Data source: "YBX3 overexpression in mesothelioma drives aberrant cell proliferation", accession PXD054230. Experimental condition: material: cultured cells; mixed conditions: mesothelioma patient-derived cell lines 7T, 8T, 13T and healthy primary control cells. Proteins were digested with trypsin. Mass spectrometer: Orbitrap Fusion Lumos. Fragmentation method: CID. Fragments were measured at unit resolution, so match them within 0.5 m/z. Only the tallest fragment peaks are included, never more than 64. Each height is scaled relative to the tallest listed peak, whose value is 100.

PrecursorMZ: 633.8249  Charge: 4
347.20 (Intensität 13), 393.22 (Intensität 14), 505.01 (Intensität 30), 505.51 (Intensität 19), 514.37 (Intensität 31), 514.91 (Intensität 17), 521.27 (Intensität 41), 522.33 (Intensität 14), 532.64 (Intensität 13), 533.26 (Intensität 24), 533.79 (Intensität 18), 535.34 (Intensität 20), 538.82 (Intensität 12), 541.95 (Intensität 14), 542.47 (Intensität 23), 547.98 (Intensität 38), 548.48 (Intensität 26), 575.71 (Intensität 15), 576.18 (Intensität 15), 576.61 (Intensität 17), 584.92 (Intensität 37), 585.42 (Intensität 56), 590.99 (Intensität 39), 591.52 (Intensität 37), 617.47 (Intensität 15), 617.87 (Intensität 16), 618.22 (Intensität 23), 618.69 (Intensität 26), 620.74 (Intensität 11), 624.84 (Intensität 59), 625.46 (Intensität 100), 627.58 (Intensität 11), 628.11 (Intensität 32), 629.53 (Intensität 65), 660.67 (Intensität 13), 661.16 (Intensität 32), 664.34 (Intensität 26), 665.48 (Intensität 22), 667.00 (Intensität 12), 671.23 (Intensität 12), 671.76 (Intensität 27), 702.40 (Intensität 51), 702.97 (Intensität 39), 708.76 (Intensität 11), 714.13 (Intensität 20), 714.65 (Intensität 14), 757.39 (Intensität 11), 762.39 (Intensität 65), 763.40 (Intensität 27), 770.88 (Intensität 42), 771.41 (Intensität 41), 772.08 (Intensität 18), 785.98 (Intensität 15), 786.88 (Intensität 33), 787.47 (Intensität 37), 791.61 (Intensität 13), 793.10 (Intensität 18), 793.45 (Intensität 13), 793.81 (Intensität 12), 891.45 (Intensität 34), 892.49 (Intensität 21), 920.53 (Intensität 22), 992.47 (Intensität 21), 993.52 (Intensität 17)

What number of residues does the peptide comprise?
19 amino acid residues.

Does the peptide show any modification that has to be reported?
Yes, modified as follows: a TMTpro tag on the N-terminus.

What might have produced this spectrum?
[TMTpro]-TEELNREVAGHTEQLQMSR - secure

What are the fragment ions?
{"y_3": 393.22, "y_4": 521.27, "y_6": 762.39, "y_8": 992.47, "b_2": 535.34, "b_3": 664.34, "b_10^2+": 702.40, "b_11^2+": 770.88, "b_11^3+": 514.37, "b_18^3+": 786.88, "y_14^3+ or b_12^3+": 547.98, "y_7 or b_5": 891.45, "y_4 isotope": 522.33, "y_6 isotope": 763.40, "y_8 isotope": 993.52}

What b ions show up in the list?
b2, b3, b10, b11 and b18.